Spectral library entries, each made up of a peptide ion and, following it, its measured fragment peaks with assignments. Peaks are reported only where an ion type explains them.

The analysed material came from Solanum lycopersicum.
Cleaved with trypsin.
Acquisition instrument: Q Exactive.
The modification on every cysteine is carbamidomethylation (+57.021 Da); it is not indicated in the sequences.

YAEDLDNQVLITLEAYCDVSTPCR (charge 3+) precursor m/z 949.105
-----
[136.076, 30] [Imm-Y]
[175.119, 18] [y1]
[187.144, 15] [IT-CO internal]
[207.113, 16] [a2]
[215.140, 19] [IT internal]
[235.108, 19] [b2]
[243.134, 12] [LE internal]
[276.066, 11] [CD internal]
[344.182, 12] [TLE internal]
[364.151, 4] [b3]
[415.177, 14] [y3-NH3]
[432.203, 100] [y3]
[439.128, 4] [YCD internal]
[479.178, 8] [b4]
[510.163, 4] [AYCD internal]
[533.251, 38] [y4]
[620.283, 52] [y5]
[719.348, 30] [y6]
[834.377, 31] [y7]
[932.368, 10] [b8-NH3]
[994.408, 60] [y8]
[1031.434, 16] [b9-NH3]
[1048.458, 33] [b9]
[1144.517, 8] [b10-NH3]
[1157.470, 54] [y9]
[1161.541, 21] [b10]
[1228.508, 37] [y10]
[1274.623, 11] [b11]
[1339.536, 5] [y11-H2O]
[1357.550, 30] [y11]
[1375.670, 5] [b12]
[1470.637, 8] [y12]
[1571.684, 12] [y13]
-----
Est. probability: 99%

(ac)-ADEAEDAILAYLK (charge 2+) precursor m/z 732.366
-----
[114.055, 18] [b1]
[129.103, 31] [y1-H2O]
[136.076, 23] [Imm-Y]
[147.113, 27] [y1]
[229.081, 32] [b2]
[245.077, 100] [DE internal]
[260.198, 17] [y2]
[358.126, 60] [b3]
[429.161, 31] [b4]
[607.390, 23] [y5]
[1035.584, 23] [y9]
-----
Est. probability: 99%